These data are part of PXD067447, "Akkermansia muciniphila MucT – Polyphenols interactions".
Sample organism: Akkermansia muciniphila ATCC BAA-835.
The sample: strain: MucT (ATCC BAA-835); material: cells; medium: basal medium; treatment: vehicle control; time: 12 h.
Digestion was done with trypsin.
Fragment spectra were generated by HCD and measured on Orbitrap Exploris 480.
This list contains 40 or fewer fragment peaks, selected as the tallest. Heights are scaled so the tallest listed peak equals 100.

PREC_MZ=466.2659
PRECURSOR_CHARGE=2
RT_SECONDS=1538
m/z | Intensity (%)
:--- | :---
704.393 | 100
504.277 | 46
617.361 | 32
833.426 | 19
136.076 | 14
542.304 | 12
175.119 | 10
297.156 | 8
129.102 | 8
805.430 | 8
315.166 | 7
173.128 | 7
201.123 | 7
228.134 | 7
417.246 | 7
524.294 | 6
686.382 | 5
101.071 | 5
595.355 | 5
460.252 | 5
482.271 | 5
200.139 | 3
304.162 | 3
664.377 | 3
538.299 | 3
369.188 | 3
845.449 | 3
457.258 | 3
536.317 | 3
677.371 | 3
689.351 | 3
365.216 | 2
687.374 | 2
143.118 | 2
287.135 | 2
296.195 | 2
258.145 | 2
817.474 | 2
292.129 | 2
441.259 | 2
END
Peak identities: 175.119: y1 +R | 304.162: y2 +E | 417.246: y3 +L | 504.277: y4 +S | 617.361: y5 +L | 704.393: y6 +S | 817.474: y7 +I | 228.134: b3 +GGI | 315.166: b4 +S | 287.135: y2-NH3 | 686.382: y6-H2O | 297.156: b4-H2O | 200.139: a3 | 457.258: p-H2O++ | 173.128: internal-IS-CO | 201.123: internal-IS | 258.145: internal-GIS
Ranked matches: {"GGISLSLER": "99%"}
PTMs: none | Chemical formula: C39H70N12O14 | Theoretical neutral mass: 930.5134 Da | Precursor error: +4.1 ppm | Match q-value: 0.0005 | Protein match: FAD linked oxidase domain protein (Amuc_1466, B2UL15) | Protein positions: 81-89 | Protein's organism: Akkermansia muciniphila | Precursor neutral mass: 930.517 Da
Probable co-eluting peptide: PRDIIILECTEAKAEGKPTSR [z=5] - 369.188: b3 | 460.252: y4 | 482.271: b4 | 595.355: b5 | 845.449: y8